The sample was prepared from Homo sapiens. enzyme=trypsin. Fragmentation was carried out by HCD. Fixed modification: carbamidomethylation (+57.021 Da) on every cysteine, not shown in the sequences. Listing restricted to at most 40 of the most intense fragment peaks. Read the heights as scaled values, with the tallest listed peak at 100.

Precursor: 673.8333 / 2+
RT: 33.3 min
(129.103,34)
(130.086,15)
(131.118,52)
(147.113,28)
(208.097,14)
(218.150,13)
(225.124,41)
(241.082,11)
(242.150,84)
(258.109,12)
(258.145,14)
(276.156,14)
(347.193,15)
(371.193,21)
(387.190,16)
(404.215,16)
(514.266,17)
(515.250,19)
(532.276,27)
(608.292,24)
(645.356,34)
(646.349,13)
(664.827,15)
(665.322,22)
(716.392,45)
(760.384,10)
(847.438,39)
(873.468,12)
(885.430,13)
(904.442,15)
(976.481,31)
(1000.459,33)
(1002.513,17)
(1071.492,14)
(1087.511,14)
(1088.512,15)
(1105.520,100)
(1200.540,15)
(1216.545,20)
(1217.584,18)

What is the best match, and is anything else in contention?
LQEEMALQQEK
How sure: very strong

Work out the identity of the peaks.
147.113 y1 +K
276.156 y2 +E
404.215 y3 +Q
532.276 y4 +Q
645.356 y5 +L
716.392 y6 +A
847.438 y7 +M
976.481 y8 +E
1105.520 y9 +E
242.150 b2 +LQ
371.193 b3 +E
129.103 y1-H2O
130.086 y1-NH3
258.145 y2-H2O
387.190 y3-NH3
514.266 y4-H2O
515.250 y4-NH3
1087.511 y9-H2O
1216.545 y10-NH3
608.292 y10-H2O²⁺
225.124 b2-NH3
664.827 p-H2O²⁺
665.322 p-NH3²⁺
258.109 int. QE
1088.512 y9-H2O 13C

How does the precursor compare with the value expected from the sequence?
Theoretical m/z = 673.8347, thus error = -2.0 ppm.

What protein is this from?
Centriolin (CNTRL, Q7Z7A1), residues 868 to 878.

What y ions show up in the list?
y1, y2, y3, y4, y5, y6, y7, y8 and y9.

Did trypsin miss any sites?
The peptide contains none.